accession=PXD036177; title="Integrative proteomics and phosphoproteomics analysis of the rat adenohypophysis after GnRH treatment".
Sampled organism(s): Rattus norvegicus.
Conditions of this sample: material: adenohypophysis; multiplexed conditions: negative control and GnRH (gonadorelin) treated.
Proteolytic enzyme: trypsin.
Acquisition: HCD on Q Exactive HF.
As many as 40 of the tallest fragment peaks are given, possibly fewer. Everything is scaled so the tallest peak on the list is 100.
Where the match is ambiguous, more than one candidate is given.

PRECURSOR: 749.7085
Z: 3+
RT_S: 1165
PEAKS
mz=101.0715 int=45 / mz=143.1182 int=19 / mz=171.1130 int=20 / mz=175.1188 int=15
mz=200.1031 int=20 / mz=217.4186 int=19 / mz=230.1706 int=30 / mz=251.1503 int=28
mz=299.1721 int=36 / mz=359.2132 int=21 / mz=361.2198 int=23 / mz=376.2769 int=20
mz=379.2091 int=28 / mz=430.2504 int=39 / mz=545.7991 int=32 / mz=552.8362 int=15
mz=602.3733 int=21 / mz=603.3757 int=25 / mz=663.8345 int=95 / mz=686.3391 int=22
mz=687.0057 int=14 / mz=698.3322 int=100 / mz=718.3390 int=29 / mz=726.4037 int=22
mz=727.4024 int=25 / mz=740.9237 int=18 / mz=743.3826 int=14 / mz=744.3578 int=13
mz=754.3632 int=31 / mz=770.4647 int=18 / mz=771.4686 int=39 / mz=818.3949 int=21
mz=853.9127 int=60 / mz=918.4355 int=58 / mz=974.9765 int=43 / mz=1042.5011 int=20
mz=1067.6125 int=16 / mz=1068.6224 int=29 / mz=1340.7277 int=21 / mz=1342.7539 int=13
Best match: VAQLEAQC(cam)QEPC(cam)K(tmt)DSVR (prob. 0.99)
Theoretical neutral mass: 2246.0986 Da | Taxon: Rattus norvegicus | Measured neutral mass: 2246.104 Da | Residues the ladder does not order: V1-A2, C8-E10, P11-D14, S15-V16
Peak annotations: 853.9127 y12²⁺, 918.4355 y13²⁺, 101.0715 immonium Q, 974.9765 y14²⁺, 299.1721 b3, 545.7991 y7²⁺, 754.3632 y10²⁺, 230.1706 tag ion, 361.2198 y3, 818.3949 y11²⁺, 171.1130 b2, 143.1182 a2, 175.1188 y1